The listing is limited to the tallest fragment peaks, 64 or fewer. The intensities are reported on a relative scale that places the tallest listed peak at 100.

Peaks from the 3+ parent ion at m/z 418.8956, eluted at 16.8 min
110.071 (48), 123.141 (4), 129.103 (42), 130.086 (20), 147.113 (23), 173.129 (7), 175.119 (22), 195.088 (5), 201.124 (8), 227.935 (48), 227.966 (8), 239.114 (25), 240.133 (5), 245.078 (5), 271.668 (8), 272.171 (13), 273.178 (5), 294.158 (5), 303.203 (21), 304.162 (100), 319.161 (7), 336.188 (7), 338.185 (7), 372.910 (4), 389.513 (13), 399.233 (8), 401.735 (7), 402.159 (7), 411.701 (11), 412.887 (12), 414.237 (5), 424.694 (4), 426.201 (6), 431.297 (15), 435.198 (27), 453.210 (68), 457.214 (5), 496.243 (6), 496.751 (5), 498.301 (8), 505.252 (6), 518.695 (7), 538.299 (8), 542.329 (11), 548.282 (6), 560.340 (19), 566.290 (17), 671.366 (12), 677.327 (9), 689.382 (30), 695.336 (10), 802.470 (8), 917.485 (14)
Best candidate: HTVDIEEKGVK
Match probability: 99%
PTMs: none
Formula: C54H91N15O19
Calculated monoisotopic mass: 1253.6616 Da
Share of listed intensity explained: 62%
Cleavages seen: 9 of 10
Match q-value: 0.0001
Measured neutral mass: 1253.665 Da
Order taken from the database: H1-T2
Peak assignments: 110.07 immonium H | 129.10 y1-H2O | 130.09 y1-NH3 | 147.11 y1 | 173.13 internal-TV-CO | 201.12 internal-TV | 239.11 b2 | 271.67 y5-H2O++ | 303.20 y3 | 336.19 y6-H2O++ | 338.19 b3 | 401.74 y7++ | 412.89 parent-H2O+++ | 414.24 internal-EKGV | 431.30 y4 | 435.20 b4-H2O | 453.21 b4 | 496.24 b9-H2O++ | 505.25 b9++ | 538.30 a5 | 542.33 y5-H2O | 548.28 b5-H2O | 560.34 y5 | 566.29 b5 | 671.37 y6-H2O | 677.33 b6-H2O | 689.38 y6 | 695.34 b6 | 802.47 y7 | 917.49 y8

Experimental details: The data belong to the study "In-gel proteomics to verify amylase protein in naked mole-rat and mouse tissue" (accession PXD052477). Species listed for the study: Mus musculus and Heterocephalus glaber. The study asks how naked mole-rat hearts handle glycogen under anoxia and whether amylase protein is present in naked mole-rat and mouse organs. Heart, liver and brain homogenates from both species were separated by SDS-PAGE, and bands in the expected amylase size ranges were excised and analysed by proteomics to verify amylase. Sample conditions: extract: in-gel tryptic digest. The proteins were cleaved with trypsin. Data were collected with HCD fragmentation on Orbitrap Exploris 480.